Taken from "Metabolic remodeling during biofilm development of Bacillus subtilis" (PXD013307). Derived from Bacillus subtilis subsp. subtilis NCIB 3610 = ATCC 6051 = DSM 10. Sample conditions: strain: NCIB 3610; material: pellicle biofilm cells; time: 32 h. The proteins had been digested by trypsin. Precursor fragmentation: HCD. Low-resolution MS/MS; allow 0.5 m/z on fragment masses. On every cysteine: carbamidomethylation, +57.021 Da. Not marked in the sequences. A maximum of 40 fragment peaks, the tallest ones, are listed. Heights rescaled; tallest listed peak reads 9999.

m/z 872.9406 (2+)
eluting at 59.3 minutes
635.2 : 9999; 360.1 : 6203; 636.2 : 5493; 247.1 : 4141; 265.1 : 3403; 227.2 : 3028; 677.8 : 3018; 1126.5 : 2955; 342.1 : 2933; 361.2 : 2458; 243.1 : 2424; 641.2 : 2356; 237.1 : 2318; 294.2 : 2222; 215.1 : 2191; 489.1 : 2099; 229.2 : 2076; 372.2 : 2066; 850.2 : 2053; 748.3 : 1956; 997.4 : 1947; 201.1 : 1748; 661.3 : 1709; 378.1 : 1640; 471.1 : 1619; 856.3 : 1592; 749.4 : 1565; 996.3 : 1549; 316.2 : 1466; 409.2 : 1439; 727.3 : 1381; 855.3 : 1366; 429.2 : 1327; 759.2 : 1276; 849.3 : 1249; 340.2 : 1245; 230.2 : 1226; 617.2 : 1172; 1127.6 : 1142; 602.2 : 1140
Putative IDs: {"YTIIEEFTLPEDFK": "99%"}
Formula: C83H121N15O26 | Intensity explained: 49% | Bond coverage: 8 of 13 | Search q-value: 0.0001 | Measured neutral mass: 1743.867 Da
What each peak is:
ion	m/z
a2	237.1
b2-H2O	247.1
b2	265.1
y2	294.2
b3-H2O	360.1
b3	378.1
y3	409.2
b5-H2O	602.2
y5-H2O	617.2
y5	635.2
y5 13C	636.2
y6	748.3
b6	749.4
y7	849.3
b8	997.4